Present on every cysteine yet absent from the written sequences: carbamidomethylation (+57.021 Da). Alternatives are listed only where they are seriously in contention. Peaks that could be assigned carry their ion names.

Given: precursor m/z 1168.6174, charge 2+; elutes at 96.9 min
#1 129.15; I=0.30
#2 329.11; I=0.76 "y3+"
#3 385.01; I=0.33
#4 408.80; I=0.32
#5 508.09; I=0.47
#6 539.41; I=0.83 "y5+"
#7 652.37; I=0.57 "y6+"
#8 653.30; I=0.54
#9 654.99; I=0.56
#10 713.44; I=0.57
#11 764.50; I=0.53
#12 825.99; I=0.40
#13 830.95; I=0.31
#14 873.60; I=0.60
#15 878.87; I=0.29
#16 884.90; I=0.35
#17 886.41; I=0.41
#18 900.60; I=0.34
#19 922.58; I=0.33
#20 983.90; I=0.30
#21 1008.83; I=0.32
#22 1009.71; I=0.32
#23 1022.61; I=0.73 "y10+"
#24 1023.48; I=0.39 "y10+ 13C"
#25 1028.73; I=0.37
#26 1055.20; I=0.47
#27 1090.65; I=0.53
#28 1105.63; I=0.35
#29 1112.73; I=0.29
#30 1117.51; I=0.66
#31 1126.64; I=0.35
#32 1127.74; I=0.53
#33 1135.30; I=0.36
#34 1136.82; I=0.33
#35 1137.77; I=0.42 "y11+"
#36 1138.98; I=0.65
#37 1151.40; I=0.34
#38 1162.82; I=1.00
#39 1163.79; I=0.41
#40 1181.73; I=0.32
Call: GGPASGVFLQITADPSADLPIPGR - 90%
Modifications: none | Calculated monoisotopic mass: 2335.2172 Da | Explained intensity: 20% | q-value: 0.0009 | Protein: Transaldolase (tal, A0AAX3WE21) | Position in protein: 865-888 | Order not shown by the fragments: G1-A13, P15-D18, P20-I21, P22-R24

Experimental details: The origin of the sample is Methylorubrum extorquens PA1. Recorded for this sample: strain: PA1; material: bacterial cells; setting: in planta (Arabidopsis thaliana phyllosphere). Cleavage enzyme: trypsin. MS/MS on Orbitrap Fusion, fragmentation by HCD. Expect fragment mass errors of up to 0.5 m/z.